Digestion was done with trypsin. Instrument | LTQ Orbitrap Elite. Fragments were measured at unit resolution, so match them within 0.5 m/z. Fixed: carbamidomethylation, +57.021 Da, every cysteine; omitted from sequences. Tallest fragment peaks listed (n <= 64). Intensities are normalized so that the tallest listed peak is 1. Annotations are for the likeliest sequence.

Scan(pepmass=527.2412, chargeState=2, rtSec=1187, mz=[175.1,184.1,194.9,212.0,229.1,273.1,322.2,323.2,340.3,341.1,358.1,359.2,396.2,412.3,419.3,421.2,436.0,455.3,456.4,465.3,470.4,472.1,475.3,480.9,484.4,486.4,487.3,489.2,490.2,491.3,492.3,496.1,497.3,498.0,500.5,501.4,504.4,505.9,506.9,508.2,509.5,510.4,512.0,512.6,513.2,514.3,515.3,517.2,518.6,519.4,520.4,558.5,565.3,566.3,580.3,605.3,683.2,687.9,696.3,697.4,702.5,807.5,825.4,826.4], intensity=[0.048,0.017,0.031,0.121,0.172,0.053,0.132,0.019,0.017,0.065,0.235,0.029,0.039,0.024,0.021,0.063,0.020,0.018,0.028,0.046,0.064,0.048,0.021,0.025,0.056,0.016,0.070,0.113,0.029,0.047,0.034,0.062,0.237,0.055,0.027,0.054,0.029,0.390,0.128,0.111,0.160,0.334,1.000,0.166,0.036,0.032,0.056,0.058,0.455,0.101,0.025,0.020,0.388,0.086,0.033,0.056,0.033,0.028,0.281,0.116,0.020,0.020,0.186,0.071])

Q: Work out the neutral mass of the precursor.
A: Evaluating 2 × (m/z − 1.00728) gives 1052.468 Da.

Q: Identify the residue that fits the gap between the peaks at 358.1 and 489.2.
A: Taking the difference yields 131.1, in agreement with methionine (M), residue mass 131.0.

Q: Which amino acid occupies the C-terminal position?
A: Residue: arginine (R).

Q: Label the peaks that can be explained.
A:
ion	m/z
y1 +R	175.1
y2 +F	322.2
y3 +V	421.2
y4 +S	508.2
y5 +G	565.3
y6 +M	696.3
y7 +E	825.4
b2 +NN	229.1
b3 +E	358.1
b4 +M	489.2
y4-NH3	491.3
b2-NH3	212.0
b3-NH3	341.1
b4-NH3	472.1
precursor-H2O^2+	518.6
b3 13C	359.2
y5 13C	566.3
y6 13C	697.4
y7 13C	826.4

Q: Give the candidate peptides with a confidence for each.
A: NNEMGSVFR, very high, 99%

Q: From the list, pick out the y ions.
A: y1, y2, y3, y4, y5, y6 and y7.

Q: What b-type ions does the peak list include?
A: b2, b3 and b4.

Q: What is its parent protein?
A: Uncharacterized protein (Tb07.28B13.610, Q57WG1), residues 423 to 431.